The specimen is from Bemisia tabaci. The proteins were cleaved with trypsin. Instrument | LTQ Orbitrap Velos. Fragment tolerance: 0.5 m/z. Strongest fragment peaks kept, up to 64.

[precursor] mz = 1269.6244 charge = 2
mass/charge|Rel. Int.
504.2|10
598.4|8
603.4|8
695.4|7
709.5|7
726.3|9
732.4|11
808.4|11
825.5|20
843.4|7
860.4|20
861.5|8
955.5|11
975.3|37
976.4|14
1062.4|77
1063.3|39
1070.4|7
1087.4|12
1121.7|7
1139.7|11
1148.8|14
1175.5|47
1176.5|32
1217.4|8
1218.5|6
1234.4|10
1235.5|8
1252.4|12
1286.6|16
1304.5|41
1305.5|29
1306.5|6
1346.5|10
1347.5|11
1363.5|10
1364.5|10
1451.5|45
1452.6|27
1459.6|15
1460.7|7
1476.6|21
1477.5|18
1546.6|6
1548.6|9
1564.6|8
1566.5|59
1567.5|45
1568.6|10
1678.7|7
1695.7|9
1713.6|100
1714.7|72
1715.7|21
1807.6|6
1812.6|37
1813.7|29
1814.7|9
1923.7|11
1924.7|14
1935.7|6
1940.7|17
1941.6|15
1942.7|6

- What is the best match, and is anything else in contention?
  IEQNLQVFDFELSDQEVDTLR, 99%

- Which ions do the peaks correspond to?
  1713.6 is y14, 1062.4 is y9, 1714.7 is y14 iso1, 1566.5 is y13, 1175.5 is y10, 1567.5 is y13 iso1, 1451.5 is y12, 1304.5 is y11, 1063.3 is y9 iso1, 975.3 is y8, 1812.6 is y15, 1176.5 is y10 iso1, 1305.5 is y11 iso1, 1813.7 is y15 iso1, 1452.6 is y12 iso1, 1476.6 is b12, 860.4 is y7, 825.5 is b7, 1477.5 is b12 iso1, 1940.7 is y16, 1459.6 is b12-NH3, 1941.6 is y16 iso1, 1924.7 is y16-NH3 iso1, 976.4 is y8 iso1, 1087.4 is b9, 1923.7 is y16-NH3, 1347.5 is b11-NH3 iso1, 732.4 is y6, 1346.5 is b11-NH3, 1234.4 is b10, 1364.5 is b11 iso1, 504.2 is y4, 1363.5 is b11, 1548.6 is y13-H2O, 1695.7 is y14-H2O, 726.3 is b6, 1217.4 is b10-NH3, 861.5 is y7 iso1, 1235.5 is b10 iso1, 1070.4 is b9-NH3, 843.4 is y7-NH3, 1678.7 is b14, 1460.7 is b12-NH3 iso1, 1935.7 is b16, 1546.6 is b13-NH3, 1218.5 is b10-NH3 iso1